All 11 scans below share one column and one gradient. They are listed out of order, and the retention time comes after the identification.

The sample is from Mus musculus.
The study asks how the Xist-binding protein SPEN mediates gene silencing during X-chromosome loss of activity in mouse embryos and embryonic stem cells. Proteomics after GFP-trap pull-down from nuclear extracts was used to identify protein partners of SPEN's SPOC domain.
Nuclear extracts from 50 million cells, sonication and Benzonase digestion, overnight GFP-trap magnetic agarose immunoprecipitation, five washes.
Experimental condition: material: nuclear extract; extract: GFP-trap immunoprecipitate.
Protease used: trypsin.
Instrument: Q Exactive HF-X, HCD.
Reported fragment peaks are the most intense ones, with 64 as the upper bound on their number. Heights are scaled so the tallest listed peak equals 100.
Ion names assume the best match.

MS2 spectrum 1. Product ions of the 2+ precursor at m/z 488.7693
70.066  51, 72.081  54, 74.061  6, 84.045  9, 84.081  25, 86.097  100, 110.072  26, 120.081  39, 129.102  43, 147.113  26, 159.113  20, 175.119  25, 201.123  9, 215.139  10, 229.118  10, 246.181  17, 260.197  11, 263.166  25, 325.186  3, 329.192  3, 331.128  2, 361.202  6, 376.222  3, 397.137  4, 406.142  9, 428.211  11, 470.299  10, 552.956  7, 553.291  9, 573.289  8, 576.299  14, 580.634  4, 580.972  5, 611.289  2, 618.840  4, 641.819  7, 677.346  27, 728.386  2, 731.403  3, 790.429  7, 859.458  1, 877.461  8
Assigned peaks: 147.113 -> y1 +K, 246.181 -> y2 +V, 576.299 -> y6, 677.346 -> y7 +T, 790.429 -> y8 +I, 877.461 -> y9 +S, 129.102 -> y1-H2O, 859.458 -> y9-H2O, 159.113 -> a2, 201.123 -> internal SI, 215.139 -> internal IT, 72.081 -> Imm-V, 74.061 -> Imm-T, 84.081 -> Imm-K-NH3, 86.097 -> Imm-L/I
Hits: {"VSITGSADVK": "secure"}
Retention time: 31.7 min

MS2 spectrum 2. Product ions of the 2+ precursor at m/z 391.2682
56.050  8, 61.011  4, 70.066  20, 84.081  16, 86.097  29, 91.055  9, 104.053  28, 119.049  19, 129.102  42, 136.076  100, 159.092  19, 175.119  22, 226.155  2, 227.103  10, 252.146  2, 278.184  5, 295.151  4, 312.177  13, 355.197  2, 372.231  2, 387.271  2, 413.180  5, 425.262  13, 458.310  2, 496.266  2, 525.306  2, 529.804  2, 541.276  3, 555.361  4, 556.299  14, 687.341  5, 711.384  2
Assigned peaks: 175.119 -> y1 +R, 387.271 -> y3 +VL, 458.310 -> y4 +A, 555.361 -> y5 +P, 278.184 -> y5 2+, 70.066 -> Imm-P, 86.097 -> Imm-L/I
Hits: {"LLPAVLR": "probable"}
Retention time: 51.6 min

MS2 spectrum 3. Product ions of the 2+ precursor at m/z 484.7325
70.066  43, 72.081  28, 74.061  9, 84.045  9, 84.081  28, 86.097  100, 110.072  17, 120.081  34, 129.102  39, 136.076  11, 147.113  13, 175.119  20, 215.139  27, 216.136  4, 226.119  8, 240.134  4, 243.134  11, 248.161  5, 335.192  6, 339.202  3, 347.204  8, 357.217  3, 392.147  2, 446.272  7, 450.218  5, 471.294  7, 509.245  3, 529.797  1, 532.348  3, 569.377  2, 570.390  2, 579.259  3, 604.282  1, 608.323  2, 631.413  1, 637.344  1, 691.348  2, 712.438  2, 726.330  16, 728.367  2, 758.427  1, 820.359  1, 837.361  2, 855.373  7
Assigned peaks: 147.113 -> y1 +K, 248.161 -> y2 +T, 335.192 -> y3 +S, 450.218 -> y4 +D, 579.259 -> y5 +E, 726.330 -> y6 +F, 855.373 -> y7 +E, 243.134 -> b2 +IE, 129.102 -> y1-H2O, 837.361 -> y7-H2O, 215.139 -> a2, 392.147 -> internal FED, 74.061 -> Imm-T, 84.045 -> Imm-E-H2O, 84.081 -> Imm-K-NH3, 86.097 -> Imm-L/I, 120.081 -> Imm-F
Hits: {"IEFEDSTK": "secure"}
Retention time: 32.8 min

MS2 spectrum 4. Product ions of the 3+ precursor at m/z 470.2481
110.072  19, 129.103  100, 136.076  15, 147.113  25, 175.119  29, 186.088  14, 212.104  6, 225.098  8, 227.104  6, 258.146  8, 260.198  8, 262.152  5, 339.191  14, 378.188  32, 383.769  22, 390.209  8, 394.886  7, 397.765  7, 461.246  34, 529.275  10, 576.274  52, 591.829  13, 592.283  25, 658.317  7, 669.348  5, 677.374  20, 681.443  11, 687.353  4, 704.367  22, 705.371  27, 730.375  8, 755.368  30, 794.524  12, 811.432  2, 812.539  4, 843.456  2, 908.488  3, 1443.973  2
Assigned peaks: 175.119 -> y1 +R, 262.152 -> y2 +S, 390.209 -> y3 +Q, 461.246 -> y4 +A, 576.274 -> y5 +D, 704.367 -> y6 +K, 669.348 -> y11 2+, 592.283 -> b5, 705.371 -> b6 +I, 687.353 -> b6-H2O, 677.374 -> a6, 136.076 -> Imm-Y
Hits: {"AYRNSIKDAQSR": "secure"}
Retention time: 18.4 min

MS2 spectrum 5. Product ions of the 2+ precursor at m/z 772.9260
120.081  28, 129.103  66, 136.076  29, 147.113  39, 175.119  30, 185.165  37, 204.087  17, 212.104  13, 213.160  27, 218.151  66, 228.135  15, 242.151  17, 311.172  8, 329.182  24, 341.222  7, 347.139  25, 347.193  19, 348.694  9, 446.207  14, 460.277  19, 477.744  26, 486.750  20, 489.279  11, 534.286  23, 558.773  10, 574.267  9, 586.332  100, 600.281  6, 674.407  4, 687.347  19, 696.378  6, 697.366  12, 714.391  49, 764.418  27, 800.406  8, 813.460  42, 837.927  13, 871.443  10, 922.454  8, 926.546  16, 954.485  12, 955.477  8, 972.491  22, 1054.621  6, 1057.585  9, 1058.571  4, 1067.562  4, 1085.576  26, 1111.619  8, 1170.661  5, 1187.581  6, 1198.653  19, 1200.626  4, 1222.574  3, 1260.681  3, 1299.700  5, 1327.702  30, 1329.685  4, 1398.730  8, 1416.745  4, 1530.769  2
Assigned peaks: 147.113 -> y1 +K, 218.151 -> y2 +A, 347.193 -> y3 +E, 460.277 -> y4 +L, 674.407 -> y6 +TI, 1260.681 -> y11, 800.406 -> b6, 871.443 -> b7 +A, 972.491 -> b8 +T, 486.750 -> b8 2+, 1085.576 -> b9 +I, 1198.653 -> b10 +L, 1327.702 -> b11 +E, 1398.730 -> b12 +A, 129.103 -> y1-H2O, 329.182 -> y3-H2O, 1057.585 -> y10-NH3, 954.485 -> b8-H2O, 477.744 -> b8-H2O 2+, 1067.562 -> b9-H2O, 534.286 -> b9-H2O 2+, 1170.661 -> a10, 1299.700 -> a11, 764.418 -> precursor-NH3 2+
Hits: {"QRWESIATILEAK": "secure"}
Retention time: 64.5 min

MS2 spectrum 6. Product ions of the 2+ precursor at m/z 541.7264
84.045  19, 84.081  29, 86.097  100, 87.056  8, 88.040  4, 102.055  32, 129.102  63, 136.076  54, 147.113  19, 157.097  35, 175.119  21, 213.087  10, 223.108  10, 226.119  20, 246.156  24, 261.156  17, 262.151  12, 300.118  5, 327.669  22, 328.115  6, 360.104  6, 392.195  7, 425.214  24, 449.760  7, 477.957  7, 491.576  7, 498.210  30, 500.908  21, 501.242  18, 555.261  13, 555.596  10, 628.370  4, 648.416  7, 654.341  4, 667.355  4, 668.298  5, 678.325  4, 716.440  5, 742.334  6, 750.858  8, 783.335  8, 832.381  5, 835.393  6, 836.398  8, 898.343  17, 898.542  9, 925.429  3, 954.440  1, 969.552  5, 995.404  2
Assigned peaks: 147.113 -> y1 +K, 261.156 -> y2 +N, 392.195 -> y3 +M, 668.298 -> y5 +EF, 783.335 -> y6 +D, 898.343 -> y7 +D, 995.404 -> y8 +P, 498.210 -> y8 2+, 300.118 -> b3 +SPD, 129.102 -> y1-H2O, 157.097 -> a2, 84.045 -> Imm-E-H2O, 84.081 -> Imm-K-NH3, 87.056 -> Imm-N, 88.040 -> Imm-D, 102.055 -> Imm-E
Hits: {"SPDDEFMNK": "secure"}
Retention time: 35.5 min

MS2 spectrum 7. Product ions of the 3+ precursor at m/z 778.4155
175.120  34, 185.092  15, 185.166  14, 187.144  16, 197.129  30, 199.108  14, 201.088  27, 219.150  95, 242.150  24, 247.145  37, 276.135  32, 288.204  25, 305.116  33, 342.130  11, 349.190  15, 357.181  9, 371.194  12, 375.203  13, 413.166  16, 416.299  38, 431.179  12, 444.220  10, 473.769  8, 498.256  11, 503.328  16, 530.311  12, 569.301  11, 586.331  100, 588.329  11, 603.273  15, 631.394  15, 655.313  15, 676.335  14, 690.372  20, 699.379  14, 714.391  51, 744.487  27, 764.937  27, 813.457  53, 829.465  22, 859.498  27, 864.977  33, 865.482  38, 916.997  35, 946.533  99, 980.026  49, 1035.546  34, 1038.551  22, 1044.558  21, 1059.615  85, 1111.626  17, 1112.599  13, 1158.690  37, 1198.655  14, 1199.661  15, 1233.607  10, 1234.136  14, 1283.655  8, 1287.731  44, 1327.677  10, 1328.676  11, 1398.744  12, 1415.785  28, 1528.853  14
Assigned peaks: 175.120 -> y1 +R, 288.204 -> y2 +L, 416.299 -> y3 +K, 503.328 -> y4 +S, 631.394 -> y5 +Q, 744.487 -> y6 +L, 859.498 -> y7 +D, 946.533 -> y8 +S, 473.769 -> y8 2+, 1059.615 -> y9 +I, 530.311 -> y9 2+, 1158.690 -> y10 +V, 1287.731 -> y11 +E, 1415.785 -> y12 +Q, 1528.853 -> y13 +L, 764.937 -> y13 2+, 829.465 -> y14 2+ +E, 864.977 -> y15 2+ +A, 980.026 -> y17 2+ +TE, 247.145 -> b2 +VF, 375.203 -> b3 +Q, 676.335 -> b6 +TEA, 1398.744 -> y12-NH3, 699.379 -> y12-H2O 2+, 1035.546 -> y18-NH3 2+, 219.150 -> a2, 201.088 -> internal EA, 242.150 -> internal LQ, 276.135 -> internal FQ, 371.194 -> internal ELQ, 431.179 -> internal TEAE, 865.482 -> y15 2+ M+1
Hits: {"VFQTEAELQEVISDLQSKLR": "secure"}
Retention time: 94.9 min

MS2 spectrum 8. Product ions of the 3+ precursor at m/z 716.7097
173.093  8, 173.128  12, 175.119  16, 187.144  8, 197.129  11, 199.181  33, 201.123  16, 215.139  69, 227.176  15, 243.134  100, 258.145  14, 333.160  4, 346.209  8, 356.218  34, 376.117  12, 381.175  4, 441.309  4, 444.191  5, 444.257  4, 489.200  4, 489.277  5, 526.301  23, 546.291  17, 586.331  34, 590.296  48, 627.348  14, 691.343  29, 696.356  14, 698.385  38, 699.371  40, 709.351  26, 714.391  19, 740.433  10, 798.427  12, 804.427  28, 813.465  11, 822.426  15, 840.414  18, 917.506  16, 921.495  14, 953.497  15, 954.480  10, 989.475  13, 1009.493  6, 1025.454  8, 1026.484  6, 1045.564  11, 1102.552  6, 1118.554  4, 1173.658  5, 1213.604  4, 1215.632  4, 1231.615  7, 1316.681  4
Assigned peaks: 346.209 -> y3 +AQK, 590.296 -> y5 +PM[+15.9949], 691.343 -> y6 +T, 804.427 -> y7 +L, 917.506 -> y8 +I, 1045.564 -> y9 +Q, 1173.658 -> y10 +K, 840.414 -> y14 2+, 953.497 -> y16 2+ +LI, 243.134 -> b2 +LE, 356.218 -> b3 +L, 1231.615 -> b10, 258.145 -> y2-NH3, 526.301 -> y5-CH4SO, 627.348 -> y6-CH4SO, 740.433 -> y7-CH4SO, 921.495 -> y16-CH4SO 2+, 1009.493 -> y17-NH3 2+, 1213.604 -> b10-H2O, 215.139 -> a2, 199.181 -> internal LI-CO, 227.176 -> internal LI, 376.117 -> internal MDE, 444.191 -> internal PM[+15.9949]AQ, 489.200 -> internal IMDE
Hits: {"LELIMDEMKQILTPM[+15.9949]AQK": "secure"}
Retention time: 84.6 min

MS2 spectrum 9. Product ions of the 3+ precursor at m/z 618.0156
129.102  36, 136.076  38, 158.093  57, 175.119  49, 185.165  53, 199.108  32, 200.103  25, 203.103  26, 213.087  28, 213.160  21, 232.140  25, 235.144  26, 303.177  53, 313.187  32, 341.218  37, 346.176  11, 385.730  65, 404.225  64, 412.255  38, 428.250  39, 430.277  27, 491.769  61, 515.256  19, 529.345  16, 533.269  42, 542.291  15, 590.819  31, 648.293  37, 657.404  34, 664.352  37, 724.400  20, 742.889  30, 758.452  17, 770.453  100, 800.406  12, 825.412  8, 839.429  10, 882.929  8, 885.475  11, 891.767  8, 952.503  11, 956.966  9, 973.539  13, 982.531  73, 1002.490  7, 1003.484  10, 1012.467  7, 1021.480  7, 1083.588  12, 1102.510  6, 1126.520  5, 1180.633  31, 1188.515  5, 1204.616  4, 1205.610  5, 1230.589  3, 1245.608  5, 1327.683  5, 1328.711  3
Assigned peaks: 175.119 -> y1 +R, 770.453 -> y7, 385.730 -> y7 2+, 885.475 -> y8 +D, 982.531 -> y9 +P, 491.769 -> y9 2+, 1083.588 -> y10 +T, 542.291 -> y10 2+, 1180.633 -> y11 +P, 590.819 -> y11 2+, 664.352 -> y12 2+ +F, 213.160 -> b2 +LV, 341.218 -> b3 +Q, 412.255 -> b4 +A, 158.093 -> y1-NH3, 185.165 -> a2, 199.108 -> internal PT, 200.103 -> internal QA, 213.087 -> internal PD, 313.187 -> internal QAI, 346.176 -> internal FPT, 428.250 -> internal ALKD
Hits: {"LVQAIFPTPDPAALKDR": "secure"}
Likely interfering peptide: LRGKEDPWNSISSGALTGAVLAAR (4+), giving 430.277 -> y4, 529.345 -> y5, 657.404 -> y7, 758.452 -> y8
Retention time: 65.9 min

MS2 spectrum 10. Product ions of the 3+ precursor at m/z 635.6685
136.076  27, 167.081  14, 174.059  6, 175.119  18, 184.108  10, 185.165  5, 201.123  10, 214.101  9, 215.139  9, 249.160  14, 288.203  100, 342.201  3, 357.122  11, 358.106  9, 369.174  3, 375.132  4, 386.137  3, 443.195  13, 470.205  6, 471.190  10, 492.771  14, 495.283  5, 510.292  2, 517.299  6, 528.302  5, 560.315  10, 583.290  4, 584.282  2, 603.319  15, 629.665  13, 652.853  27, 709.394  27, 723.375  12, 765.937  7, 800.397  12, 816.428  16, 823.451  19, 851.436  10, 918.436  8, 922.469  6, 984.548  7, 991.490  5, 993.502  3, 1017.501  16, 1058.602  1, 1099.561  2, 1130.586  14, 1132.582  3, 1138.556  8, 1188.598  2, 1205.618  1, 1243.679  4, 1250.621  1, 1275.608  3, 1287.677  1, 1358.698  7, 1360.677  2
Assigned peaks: 175.119 -> y1 +R, 288.203 -> y2 +I, 495.283 -> y8 2+, 603.319 -> y10 2+ +SE, 652.853 -> y11 2+ +V, 709.394 -> y12 2+ +I, 765.937 -> y13 2+ +I, 823.451 -> y14 2+ +D, 375.132 -> b3 +QMD, 1188.598 -> y10-NH3, 1287.677 -> y11-NH3, 357.122 -> b3-H2O, 358.106 -> b3-NH3, 470.205 -> b4-H2O, 471.190 -> b4-NH3, 583.290 -> b5-H2O, 800.397 -> b14-H2O 2+, 629.665 -> precursor-H2O 3+, 342.201 -> internal DII
Hits: {"QMDIIVSEVSMIRDIR": "secure"}
Retention time: 78.6 min

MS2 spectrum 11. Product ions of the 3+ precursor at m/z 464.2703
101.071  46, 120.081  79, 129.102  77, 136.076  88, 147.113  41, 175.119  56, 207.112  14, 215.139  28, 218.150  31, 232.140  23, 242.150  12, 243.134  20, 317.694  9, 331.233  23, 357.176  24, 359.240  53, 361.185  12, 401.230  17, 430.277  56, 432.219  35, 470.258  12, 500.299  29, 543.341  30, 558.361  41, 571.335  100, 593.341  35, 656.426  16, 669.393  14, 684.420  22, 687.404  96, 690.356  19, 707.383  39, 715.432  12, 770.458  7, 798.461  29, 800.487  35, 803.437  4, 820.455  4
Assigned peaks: 175.119 -> y1 +R, 359.240 -> y3 +AI, 430.277 -> y4 +A, 593.341 -> y5 +Y, 707.383 -> y6 +N, 401.230 -> b3 +RPF, 500.299 -> b4 +V, 571.335 -> b5 +A, 684.420 -> b6 +I, 798.461 -> b7 +N, 690.356 -> y6-NH3, 803.437 -> y7-NH3, 543.341 -> a5, 656.426 -> a6, 120.081 -> Imm-F, 136.076 -> Imm-Y
Hits: {"RPFVAINYAAIR": "secure"}
Likely interfering peptide: GAIENLLAK (2+), giving 147.113 -> y1, 218.150 -> y2, 242.150 -> b3, 331.233 -> y3, 558.361 -> y5, 687.404 -> y6, 800.487 -> y7
Retention time: 52.3 min